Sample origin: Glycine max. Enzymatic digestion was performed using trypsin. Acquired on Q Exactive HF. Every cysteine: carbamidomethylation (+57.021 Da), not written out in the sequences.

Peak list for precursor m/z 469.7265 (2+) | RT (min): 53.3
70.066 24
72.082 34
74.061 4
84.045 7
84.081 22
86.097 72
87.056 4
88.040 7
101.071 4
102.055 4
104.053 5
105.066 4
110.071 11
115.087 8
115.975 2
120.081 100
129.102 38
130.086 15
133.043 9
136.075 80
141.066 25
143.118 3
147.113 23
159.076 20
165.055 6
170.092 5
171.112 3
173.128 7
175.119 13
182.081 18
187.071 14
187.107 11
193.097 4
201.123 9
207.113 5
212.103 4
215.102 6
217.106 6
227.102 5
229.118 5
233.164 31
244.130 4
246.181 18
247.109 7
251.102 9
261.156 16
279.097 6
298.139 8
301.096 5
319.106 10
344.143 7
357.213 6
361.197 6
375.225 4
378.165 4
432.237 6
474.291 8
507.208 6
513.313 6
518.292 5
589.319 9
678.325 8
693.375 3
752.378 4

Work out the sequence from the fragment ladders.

Precursor at m/z 469.7265 and 2+, hence neutral mass 937.438 Da.

y ladder, read from the C-terminal end, beginning with water plus a proton (19.018):
y1 147.113: +128.095 = K
y2 246.181: +99.068 = V
y3 375.225: +129.044 = E
y4 474.291: +99.066 = V
y5 589.319: +115.028 = D
y6 752.378: +163.059 = Y
From the last y ion to the whole peptide (MH+): 186.07 = a gap that fits W, or A + D, or E + G (order open)

Combined: [186.07]YDVEVK. These steps give only the mass of each gap.

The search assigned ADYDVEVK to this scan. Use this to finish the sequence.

The gap of 186.07 is AD, calculated 186.064.
Whole peptide: calculated 937.439 Da, measured 937.438.

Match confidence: 99%
Fragment ions:
  72.082 immonium V
  84.045 immonium E-H2O
  84.081 immonium K-NH3
  88.040 immonium D
  102.055 immonium E
  129.102 y1-H2O
  130.086 y1-NH3
  136.075 immonium Y
  147.113 y1
  159.076 a2
  187.071 b2
  246.181 y2
  344.143 internal DVE
  357.213 y3-H2O
  375.225 y3
  378.165 internal YDV
  474.291 y4
  507.208 internal YDVE
  589.319 y5
  752.378 y6